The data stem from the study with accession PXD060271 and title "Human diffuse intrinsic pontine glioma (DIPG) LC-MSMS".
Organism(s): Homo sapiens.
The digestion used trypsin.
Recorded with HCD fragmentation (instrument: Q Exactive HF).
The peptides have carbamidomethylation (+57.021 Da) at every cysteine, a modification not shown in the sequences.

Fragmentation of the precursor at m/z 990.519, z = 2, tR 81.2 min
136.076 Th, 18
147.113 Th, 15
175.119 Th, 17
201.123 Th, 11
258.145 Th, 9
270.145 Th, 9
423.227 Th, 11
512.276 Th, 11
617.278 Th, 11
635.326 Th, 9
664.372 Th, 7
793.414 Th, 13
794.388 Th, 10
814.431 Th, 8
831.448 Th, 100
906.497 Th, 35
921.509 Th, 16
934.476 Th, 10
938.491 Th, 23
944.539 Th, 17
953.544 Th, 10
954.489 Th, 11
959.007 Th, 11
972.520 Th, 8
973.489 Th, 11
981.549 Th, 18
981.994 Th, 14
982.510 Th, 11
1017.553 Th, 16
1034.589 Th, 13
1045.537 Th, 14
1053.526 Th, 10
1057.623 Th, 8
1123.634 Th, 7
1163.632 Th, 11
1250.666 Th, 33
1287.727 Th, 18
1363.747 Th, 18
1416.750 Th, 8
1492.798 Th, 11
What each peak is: y1 at 147.113; b2 at 201.123; y2-18 at 258.145; b3-18 at 270.145; y3 at 423.227; b6 at 617.278; y5 at 664.372; y6 at 793.414; y7 at 921.509; parent-17(2+) at 981.994; y8-17 at 1017.553; y8 at 1034.589; y9 at 1163.632; y10 at 1250.666; y11 at 1363.747; y12 at 1492.798
Match: LSSAEELSEIKEQLFEK
Est. probability: 99%
Chemical formula: C87H142N20O32 | Calculated mass: 1979.0099 Da | Share of listed intensity explained: 35% | Stretches of unproven order: L1-S2, S3-E5, Q13-L14, F15-E16